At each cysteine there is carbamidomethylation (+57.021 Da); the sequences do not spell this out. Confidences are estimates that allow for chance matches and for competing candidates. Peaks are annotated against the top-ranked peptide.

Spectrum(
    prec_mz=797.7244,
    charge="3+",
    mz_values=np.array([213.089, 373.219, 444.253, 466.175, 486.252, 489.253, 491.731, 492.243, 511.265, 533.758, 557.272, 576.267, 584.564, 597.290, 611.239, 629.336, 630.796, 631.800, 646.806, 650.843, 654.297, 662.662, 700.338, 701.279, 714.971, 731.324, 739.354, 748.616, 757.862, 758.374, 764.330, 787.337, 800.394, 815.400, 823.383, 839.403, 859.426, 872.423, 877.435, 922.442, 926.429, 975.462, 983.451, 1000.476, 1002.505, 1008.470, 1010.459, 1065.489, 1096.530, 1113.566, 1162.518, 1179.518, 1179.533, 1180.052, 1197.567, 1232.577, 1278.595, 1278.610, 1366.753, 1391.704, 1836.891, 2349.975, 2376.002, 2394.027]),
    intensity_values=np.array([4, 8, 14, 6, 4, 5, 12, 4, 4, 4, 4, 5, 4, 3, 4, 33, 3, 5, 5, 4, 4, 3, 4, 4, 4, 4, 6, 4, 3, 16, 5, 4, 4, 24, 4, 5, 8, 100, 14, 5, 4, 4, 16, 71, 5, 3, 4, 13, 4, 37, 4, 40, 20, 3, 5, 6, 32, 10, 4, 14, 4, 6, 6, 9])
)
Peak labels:
373.219	y3+ +PTR
444.253	y4+ +A
629.336	y6+ +GQ
758.374	y7+ +E
815.400	y8+ +G
872.423	y9+ +G
1000.476	y10+ +Q
1113.566	y11+ +I
757.862	y15++
839.403	y16++ +Y
486.252	b4+
877.435	b7+ +EVY
1008.470	b8+ +M
1065.489	b9+ +G
1179.533	b10+ +N
1278.610	b11+ +V
1391.704	b12+ +I
983.451	y10-NH3+
491.731	y10-H2O++
1096.530	y11-NH3+
597.290	b5-H2O+
859.426	b7-H2O+
1162.518	b10-NH3+
630.796	b11-H2O++
466.175	int(YMGN)
Sequence: EEVKEVYMGNVIQGGEGQAPTR (0.99)
Modified residues: none
Chemical formula: C101H163N29O36S
Precursor error: -0.9 ppm
Cleavages seen: 14 of 21
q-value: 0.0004
Protein: Acetyl-CoA acetyltransferase, mitochondrial (Acat1, Q8QZT1)
Species: Mus musculus

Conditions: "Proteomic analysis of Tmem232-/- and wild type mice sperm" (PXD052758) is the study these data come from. The sample analysed here came from Mus musculus. Sample details: material: sperm from caudal epididymis; time: 8 weeks old; multiplexed genotypes: Tmem232 knockout and wild type. The digesting enzyme was trypsin. Note that the instrument was timsTOF Pro. Fragment peaks have been charge-reduced to 1+ wherever their charge could be determined.